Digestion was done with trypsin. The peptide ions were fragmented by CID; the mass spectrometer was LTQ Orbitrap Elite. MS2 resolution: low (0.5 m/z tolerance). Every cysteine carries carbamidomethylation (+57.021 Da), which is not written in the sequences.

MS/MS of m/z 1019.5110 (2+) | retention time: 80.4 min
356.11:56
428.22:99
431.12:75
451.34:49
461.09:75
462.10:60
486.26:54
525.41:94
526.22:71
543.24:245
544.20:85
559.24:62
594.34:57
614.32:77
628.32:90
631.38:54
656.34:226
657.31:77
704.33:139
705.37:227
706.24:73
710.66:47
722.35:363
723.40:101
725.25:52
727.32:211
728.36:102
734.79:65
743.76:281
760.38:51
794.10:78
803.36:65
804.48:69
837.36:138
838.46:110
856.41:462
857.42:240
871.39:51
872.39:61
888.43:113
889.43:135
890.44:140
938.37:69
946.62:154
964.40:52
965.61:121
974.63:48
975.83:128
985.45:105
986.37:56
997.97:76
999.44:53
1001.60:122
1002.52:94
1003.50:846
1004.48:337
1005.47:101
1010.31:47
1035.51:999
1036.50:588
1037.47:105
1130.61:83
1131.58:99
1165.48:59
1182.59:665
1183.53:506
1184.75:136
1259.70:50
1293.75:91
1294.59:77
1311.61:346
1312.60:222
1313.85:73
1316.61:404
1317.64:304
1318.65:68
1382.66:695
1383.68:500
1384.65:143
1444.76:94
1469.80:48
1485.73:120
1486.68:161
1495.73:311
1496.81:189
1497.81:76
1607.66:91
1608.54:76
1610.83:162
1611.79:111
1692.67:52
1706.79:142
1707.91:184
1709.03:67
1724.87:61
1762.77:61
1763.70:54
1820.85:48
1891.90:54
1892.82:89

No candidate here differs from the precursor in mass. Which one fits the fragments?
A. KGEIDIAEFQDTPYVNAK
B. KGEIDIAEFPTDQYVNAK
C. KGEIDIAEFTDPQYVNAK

B = KGEIDIAEFPTDQYVNAK. Matches (b and y ions) = 22 for A, 25 for B and 23 for C.

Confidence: 99%
Identified fragments: b4 (428.22), y4 (431.12), b5 (543.24), b5 iso1 (544.20), y5 (594.34), a6 (628.32), b6 (656.34), b6 iso1 (657.31), y6-H2O (704.33), y6-NH3 (705.37), y6-NH3 iso1 (706.24), y6 (722.35), y6 iso1 (723.40), b7 (727.32), b7 iso1 (728.36), y7 (837.36), b8 (856.41), b8 iso1 (857.42), y8 (938.37), b17(2+) or y17-H2O(2+) (946.62), b9-H2O (985.45), b9-H2O iso1 (986.37), b9 (1003.50), b9 iso1 (1004.48), y9 (1035.51), y9 iso1 (1036.50), y10-NH3 (1165.48), y10 (1182.59), y10 iso1 (1183.53), y11 (1311.61), y11 iso1 (1312.60), b12 (1316.61), b12 iso1 (1317.64), y12 (1382.66), y12 iso1 (1383.68), b13 (1444.76), y13 (1495.73), y13 iso1 (1496.81), b14 (1607.66), b14 iso1 (1608.54), y14 (1610.83), y14 iso1 (1611.79), b15 (1706.79), b15 iso1 (1707.91), b16 (1820.85), y17-NH3 (1892.82)